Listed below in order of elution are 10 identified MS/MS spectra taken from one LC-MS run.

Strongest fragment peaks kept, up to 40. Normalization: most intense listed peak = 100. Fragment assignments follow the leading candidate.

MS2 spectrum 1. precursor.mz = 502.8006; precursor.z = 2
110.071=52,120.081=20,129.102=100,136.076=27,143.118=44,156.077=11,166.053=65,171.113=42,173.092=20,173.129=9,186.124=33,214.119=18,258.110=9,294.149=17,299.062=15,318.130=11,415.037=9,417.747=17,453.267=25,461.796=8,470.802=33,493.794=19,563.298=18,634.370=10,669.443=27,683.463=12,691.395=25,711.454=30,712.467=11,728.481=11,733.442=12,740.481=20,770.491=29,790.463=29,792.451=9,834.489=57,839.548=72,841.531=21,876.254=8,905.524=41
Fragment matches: 839.55 -> b8; 166.05 -> y1; 834.49 -> y7; 143.12 -> a2; 171.11 -> b2; 905.52 -> y8; 470.80 -> precursor-CH4SO^2; 711.45 -> b7; 770.49 -> y7-CH4SO; 669.44 -> y6-CH4SO; 453.27 -> y8^2; 841.53 -> y8-CH4SO; 173.09 -> internal AT; 493.79 -> precursor-H2O^2; 417.75 -> y7^2; 294.15 -> y2; 733.44 -> y6; 634.37 -> y5
ID: VATVRALKM(ox), 99%
Elemental formula: C43H81N13O12S; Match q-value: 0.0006; Neutral mass: 1003.587 Da; Order not shown by the fragments: R5-L7

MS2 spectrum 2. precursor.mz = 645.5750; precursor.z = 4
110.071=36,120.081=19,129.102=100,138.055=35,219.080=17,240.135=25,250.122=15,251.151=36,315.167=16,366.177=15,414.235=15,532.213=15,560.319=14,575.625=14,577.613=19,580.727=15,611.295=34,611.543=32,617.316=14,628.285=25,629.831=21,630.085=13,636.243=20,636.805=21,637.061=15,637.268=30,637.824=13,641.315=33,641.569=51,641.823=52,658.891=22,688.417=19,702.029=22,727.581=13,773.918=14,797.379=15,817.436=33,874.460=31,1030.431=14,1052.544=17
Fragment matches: 641.82 -> precursor-NH3^4 iso2; 641.57 -> precursor-NH3^4 iso1; 817.44 -> y14^2; 641.32 -> precursor-NH3^4; 874.46 -> y15^2; 658.89 -> y11^2; 702.03 -> y19^3; 219.08 -> b2; 1052.54 -> y19^2; 366.18 -> b7^2; 250.12 -> y2; 773.92 -> y13^2
ID: AM(ox)EKPASTNSDDVRDEKVKVLKC, 90%
Elemental formula: C106H183N31O39S2; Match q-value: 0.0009; Organism: Homo sapiens; Neutral mass: 2578.271 Da; Order not shown by the fragments: A1-M2, E3-K4, P5-S7, V13-L21, K22-C23

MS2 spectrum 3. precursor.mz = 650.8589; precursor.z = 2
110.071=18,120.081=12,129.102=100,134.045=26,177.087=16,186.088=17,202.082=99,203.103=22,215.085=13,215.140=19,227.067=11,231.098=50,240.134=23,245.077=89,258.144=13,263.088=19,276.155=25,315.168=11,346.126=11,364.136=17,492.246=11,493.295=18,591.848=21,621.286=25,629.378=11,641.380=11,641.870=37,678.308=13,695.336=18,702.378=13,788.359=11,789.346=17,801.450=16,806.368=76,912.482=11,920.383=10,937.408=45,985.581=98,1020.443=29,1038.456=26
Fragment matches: 276.16 -> y2; 215.14 -> a2; 801.45 -> y7; 702.38 -> y6; 258.14 -> y2-H2O; 912.48 -> b8
ID: ELEKVANQIKE, 90%
Elemental formula: C56H97N15O20; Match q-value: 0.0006; Organism: Homo sapiens; Neutral mass: 1299.703 Da; Order not shown by the fragments: E1-K4, A6-Q8, K10-E11
Likely also present: KESFEGQMTED, 2+, precursor 650.77. Ions: 134.05 -> y1; 263.09 -> y2; 364.14 -> y3; 492.25 -> b4; 621.29 -> b5; 678.31 -> b6; 806.37 -> b7; 937.41 -> b8; 1038.46 -> b9

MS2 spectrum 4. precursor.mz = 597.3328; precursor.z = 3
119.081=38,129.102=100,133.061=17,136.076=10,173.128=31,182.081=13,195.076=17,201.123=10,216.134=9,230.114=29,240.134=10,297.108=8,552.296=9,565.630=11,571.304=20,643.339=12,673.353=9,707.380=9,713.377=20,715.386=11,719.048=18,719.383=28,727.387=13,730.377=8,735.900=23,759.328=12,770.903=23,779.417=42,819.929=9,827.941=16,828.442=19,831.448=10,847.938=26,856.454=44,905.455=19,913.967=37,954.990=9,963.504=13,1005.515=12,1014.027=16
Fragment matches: 182.08 -> y1; 759.33 -> y6; 831.45 -> y14^2; 136.08 -> immonium Y; 673.35 -> y11-NH3^2; 297.11 -> y2
ID: KLVSKIAKYPHVEDY, 90%
Elemental formula: C84H132N20O23; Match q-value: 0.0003; Organism: Homo sapiens; Neutral mass: 1788.977 Da; Order not shown by the fragments: L2-Y9, P10-E13

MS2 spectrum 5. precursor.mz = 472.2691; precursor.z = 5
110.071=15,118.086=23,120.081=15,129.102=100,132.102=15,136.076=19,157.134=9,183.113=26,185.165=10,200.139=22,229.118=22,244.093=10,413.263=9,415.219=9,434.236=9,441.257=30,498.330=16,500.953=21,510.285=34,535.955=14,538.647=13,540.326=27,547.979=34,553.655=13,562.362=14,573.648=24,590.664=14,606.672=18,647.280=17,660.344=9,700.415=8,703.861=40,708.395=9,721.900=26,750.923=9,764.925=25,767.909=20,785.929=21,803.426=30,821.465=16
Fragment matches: 703.86 -> y11^2; 441.26 -> b4; 803.43 -> y13^2; 540.33 -> b5; 573.65 -> y14^3; 118.09 -> y1; 767.91 -> y12^2; 136.08 -> immonium Y; 606.67 -> y15^3; 535.96 -> y13^3; 413.26 -> a4; 660.34 -> y10^2
ID: QRGVVVLAKSYNEQRIRQNV, 90%
Elemental formula: C101H173N35O30; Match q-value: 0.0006; Neutral mass: 2356.309 Da; Order not shown by the fragments: Q1-V4, Y11-N19

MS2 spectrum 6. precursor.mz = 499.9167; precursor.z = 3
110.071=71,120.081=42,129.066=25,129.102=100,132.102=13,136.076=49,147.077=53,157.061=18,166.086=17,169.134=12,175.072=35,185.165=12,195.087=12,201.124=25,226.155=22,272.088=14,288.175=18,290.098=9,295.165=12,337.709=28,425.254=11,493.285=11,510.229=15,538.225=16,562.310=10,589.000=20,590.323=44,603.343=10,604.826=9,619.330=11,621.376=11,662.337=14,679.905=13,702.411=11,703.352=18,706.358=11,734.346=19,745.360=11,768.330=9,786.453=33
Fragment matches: 110.07 -> immonium H; 147.08 -> a2; 120.08 -> immonium F; 175.07 -> b2; 786.45 -> y7; 226.16 -> internal PK; 157.06 -> b2-H2O; 166.09 -> y1; 272.09 -> b3-H2O; 662.34 -> y12^2; 195.09 -> internal GH; 621.38 -> internal PVPKQA; 425.25 -> internal PKQA; 604.83 -> y11^2; 290.10 -> b3
ID: SSDLDGHPVPKQAF, 90%
Elemental formula: C66H100N18O22; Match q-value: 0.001; Organism: Homo sapiens; Neutral mass: 1496.728 Da; Order not shown by the fragments: L4-H7, P8-A13

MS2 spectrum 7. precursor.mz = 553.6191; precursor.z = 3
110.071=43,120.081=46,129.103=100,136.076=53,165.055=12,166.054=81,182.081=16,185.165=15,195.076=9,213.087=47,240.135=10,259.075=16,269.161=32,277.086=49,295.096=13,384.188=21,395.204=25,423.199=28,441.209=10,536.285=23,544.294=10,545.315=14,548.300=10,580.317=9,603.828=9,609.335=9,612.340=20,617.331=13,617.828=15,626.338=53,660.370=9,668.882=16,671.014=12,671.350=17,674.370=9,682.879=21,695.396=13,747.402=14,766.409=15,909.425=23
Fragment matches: 166.05 -> y1; 136.08 -> immonium Y; 626.34 -> b10^2; 277.09 -> y2-H2O; 120.08 -> immonium F; 682.88 -> b11^2; 617.83 -> b10-NH3^2; 747.40 -> b12^2; 617.33 -> b10-H2O^2; 295.10 -> y2; 544.29 -> b9-NH3^2; 674.37 -> b11-NH3^2
ID: KRLPKYSCQFIEM(ox), 90%
Elemental formula: C74H119N19O20S2; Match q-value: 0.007; Organism: Homo sapiens; Neutral mass: 1657.835 Da; Order not shown by the fragments: K1-F10

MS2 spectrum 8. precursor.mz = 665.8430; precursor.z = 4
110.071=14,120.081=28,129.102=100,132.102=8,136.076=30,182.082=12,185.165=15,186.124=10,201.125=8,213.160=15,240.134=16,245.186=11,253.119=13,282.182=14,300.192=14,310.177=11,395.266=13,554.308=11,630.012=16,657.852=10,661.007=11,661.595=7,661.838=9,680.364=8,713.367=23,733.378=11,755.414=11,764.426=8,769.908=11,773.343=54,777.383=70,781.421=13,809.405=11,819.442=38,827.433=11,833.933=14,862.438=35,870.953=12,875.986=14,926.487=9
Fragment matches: 777.38 -> b14^2; 773.34 -> b7; 862.44 -> b16^2; 136.08 -> immonium Y; 630.01 -> y16^3; 833.93 -> b15^2; 182.08 -> y1; 310.18 -> y2; 554.31 -> y9^2; 809.41 -> y6; 661.01 -> b18^3; 926.49 -> b17^2; 680.36 -> y5; 661.60 -> precursor-NH3^4
ID: SGEVREDLRLPEGDLGKEIEQKY, 90%
Elemental formula: C114H186N32O41; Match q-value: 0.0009; Organism: Homo sapiens; Neutral mass: 2659.343 Da; Order not shown by the fragments: S1-D7, L8-D14, I19-Q21

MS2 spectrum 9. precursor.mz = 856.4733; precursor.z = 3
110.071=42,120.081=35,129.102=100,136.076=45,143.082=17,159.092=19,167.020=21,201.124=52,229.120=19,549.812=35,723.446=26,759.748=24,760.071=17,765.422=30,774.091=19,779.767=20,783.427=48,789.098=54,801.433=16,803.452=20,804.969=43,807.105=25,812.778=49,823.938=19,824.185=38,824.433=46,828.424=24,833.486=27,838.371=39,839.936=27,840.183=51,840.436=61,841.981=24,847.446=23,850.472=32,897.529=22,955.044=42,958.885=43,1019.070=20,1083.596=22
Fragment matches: 136.08 -> immonium Y; 804.97 -> b14^2; 955.04 -> b17^2; 110.07 -> immonium H; 850.47 -> precursor-H2O^3; 833.49 -> b15^2; 723.45 -> b13^2; 897.53 -> b16^2; 1019.07 -> b18^2
ID: NTILRHLGRTLGLYGKDQQEAAL, 90%
Elemental formula: C112H187N35O34; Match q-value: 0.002; Organism: Homo sapiens; Neutral mass: 2566.398 Da; Order not shown by the fragments: N1-L13, Q19-L23

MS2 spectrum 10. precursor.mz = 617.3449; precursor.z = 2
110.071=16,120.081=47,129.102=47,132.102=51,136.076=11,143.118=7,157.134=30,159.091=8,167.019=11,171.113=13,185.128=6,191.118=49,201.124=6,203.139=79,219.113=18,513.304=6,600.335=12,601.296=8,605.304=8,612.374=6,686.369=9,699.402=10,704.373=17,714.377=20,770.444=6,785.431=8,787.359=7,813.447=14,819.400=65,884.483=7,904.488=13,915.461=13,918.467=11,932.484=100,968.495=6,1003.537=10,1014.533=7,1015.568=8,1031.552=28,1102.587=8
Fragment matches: 932.48 -> b9; 203.14 -> y2; 819.40 -> b8; 132.10 -> y1; 191.12 -> a2; 120.08 -> immonium F; 1031.55 -> b10; 219.11 -> b2; 704.37 -> b7; 171.11 -> internal VA; 915.46 -> b9-NH3; 904.49 -> a9; 1102.59 -> b11; 605.30 -> b6; 1014.53 -> b10-NH3; 143.12 -> internal VA-CO; 185.13 -> y2-H2O
ID: AFNSGKVDIVAI, 99%
Elemental formula: C56H92N14O17; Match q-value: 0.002; Organism: Homo sapiens; Neutral mass: 1232.675 Da; Order not shown by the fragments: A1-F2, N3-K6

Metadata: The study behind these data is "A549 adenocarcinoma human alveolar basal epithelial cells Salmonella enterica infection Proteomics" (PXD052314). The study's record names Escherichia coli and Homo sapiens. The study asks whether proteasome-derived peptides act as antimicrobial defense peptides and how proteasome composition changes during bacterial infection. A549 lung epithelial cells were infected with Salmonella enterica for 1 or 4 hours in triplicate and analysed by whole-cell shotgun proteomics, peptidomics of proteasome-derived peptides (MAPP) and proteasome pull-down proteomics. Experimental condition: strain: A549; material: cells. No protease was used to prepare these peptides. MS2 spectra: HCD, acquired on Orbitrap Exploris 480.